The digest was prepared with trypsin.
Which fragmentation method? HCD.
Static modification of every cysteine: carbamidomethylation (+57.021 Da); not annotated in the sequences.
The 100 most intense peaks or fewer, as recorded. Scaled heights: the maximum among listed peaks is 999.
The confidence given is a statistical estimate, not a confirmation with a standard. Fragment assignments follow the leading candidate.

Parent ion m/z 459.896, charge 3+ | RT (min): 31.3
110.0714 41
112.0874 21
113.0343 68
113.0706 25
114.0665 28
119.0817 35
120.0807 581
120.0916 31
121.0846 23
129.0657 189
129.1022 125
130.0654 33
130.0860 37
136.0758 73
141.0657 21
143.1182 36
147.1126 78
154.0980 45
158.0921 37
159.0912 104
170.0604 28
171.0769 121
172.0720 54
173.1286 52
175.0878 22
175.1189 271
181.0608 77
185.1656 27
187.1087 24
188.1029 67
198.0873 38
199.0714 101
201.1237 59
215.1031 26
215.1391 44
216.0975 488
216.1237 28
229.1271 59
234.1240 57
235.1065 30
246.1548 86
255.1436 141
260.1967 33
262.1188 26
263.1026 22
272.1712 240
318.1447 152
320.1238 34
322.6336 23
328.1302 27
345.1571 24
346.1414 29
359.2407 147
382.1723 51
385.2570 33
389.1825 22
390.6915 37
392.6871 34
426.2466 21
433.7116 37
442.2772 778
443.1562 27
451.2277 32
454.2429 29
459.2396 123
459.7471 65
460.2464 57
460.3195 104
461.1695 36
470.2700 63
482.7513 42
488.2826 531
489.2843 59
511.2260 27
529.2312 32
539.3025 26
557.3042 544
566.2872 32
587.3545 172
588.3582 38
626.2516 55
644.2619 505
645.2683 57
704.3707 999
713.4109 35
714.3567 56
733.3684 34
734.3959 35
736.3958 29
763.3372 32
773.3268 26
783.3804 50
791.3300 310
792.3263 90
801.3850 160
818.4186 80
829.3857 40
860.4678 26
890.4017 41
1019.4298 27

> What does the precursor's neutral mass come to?
Neutral mass: 1376.666 Da; formula: (m/z − 1.00728) × 3.

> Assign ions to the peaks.
175.12	y1+ +R
246.15	y2+ +A
359.24	y3+ +I
488.28	y4+ +E
587.35	y5+ +V
529.23	b4+
644.26	b5+ +D
322.63	b5++
791.33	b6+ +F
890.40	b7+ +V
1019.43	b8+ +E
158.09	y1-NH3+
229.13	y2-NH3+
470.27	y4-H2O+
511.23	b4-H2O+
626.25	b5-H2O+
773.33	b6-H2O+
763.34	a6+
112.09	R-NH3 immonium
120.08	F immonium
121.08	F immonium 13C
489.28	y4+ 13C
588.36	y5+ 13C
645.27	b5+ 13C
792.33	b6+ 13C

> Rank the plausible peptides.
1) ERNEDFVEIAR	99%

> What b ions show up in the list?
b4, b5, b6, b7 and b8.

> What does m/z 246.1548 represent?
At m/z 246.1548: y2+, corresponding to the last 2 residues (AR), charge 1+.

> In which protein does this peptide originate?
Synaptojanin-1 (Synj1, Q8CHC4, Mus musculus), residues 699 to 709.

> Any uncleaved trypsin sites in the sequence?
missed=1; after R2.